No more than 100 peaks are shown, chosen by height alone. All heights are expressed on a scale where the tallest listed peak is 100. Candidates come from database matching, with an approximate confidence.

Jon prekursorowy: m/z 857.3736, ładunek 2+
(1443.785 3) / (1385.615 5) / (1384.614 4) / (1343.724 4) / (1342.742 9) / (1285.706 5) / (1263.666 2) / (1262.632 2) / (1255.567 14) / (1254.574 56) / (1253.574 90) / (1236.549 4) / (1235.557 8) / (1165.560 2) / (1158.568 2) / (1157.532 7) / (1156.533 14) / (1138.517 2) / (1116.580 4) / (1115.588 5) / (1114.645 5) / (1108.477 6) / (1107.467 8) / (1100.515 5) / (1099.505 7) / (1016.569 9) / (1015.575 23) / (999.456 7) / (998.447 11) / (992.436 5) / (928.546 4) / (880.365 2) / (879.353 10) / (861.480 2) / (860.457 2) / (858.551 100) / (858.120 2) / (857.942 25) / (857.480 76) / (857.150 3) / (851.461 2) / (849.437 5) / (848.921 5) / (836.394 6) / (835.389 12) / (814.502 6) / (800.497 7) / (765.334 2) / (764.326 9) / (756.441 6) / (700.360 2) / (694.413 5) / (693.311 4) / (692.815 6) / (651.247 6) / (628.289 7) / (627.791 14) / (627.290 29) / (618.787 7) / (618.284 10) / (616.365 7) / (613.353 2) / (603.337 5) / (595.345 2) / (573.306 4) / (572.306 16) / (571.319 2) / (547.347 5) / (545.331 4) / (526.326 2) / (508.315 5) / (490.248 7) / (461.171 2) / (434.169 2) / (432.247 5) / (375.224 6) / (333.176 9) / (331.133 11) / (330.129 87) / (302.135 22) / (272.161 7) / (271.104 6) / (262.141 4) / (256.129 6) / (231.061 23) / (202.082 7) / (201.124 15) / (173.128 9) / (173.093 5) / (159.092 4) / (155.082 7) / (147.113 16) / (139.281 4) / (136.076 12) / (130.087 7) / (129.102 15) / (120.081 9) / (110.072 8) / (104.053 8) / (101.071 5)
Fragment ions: 104.05 immonium M; 129.10 y1-H2O; 130.09 y1-NH3; 136.08 immonium Y; 147.11 y1; 155.08 PG internal; 231.06 b2; 256.13 PGT internal; 262.14 y2; 302.14 a3; 330.13 b3; 331.13 b3 isotope; 375.22 y3; 461.17 b4; 490.25 y4; 603.34 y5; 618.28 y11-H2O²⁺; 618.79 y11-H2O²⁺ isotope; 627.29 y11²⁺; 627.79 y11²⁺ isotope; 628.29 y11²⁺ 2nd isotope; 651.25 PGTYCE internal; 692.82 y12²⁺; 693.31 y12²⁺ isotope; 835.39 y7; 836.39 y7 isotope; 879.35 b8; 998.45 y8; 999.46 y8 isotope; 1099.51 y9; 1100.52 y9 isotope; 1138.52 y10-H2O; 1156.53 y10; 1157.53 y10 isotope; 1235.56 y11-H2O; 1253.57 y11; 1254.57 y11 isotope; 1255.57 y11 2nd isotope; 1384.61 y12; 1385.62 y12 isotope
Suggested sequence: DDVMPGTYCEIDLDK
Confidence: almost certain
Runners-up: none
Modified residues: none
Chemical formula: C72H112N16O28S2
Precursor mass error: +3.1 ppm
Intensity explained: 53%
Backbone bonds with an ion: 12 of 14
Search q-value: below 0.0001
Source protein: Transmembrane 9 superfamily member 3 (Tm9sf3, Q9ET30)
Position in protein: 98-112
Order taken from the database: C9-E10

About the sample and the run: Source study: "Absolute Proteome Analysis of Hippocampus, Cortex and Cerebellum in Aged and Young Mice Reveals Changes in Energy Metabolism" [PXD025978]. The sample comes from Mus musculus. Experimental condition: strain: C57BL/10J; extract: SDS lysate, MED FASP LysC and trypsin digest. Protease used: trypsin. Precursors were fragmented using HCD; instrument: Q Exactive HF.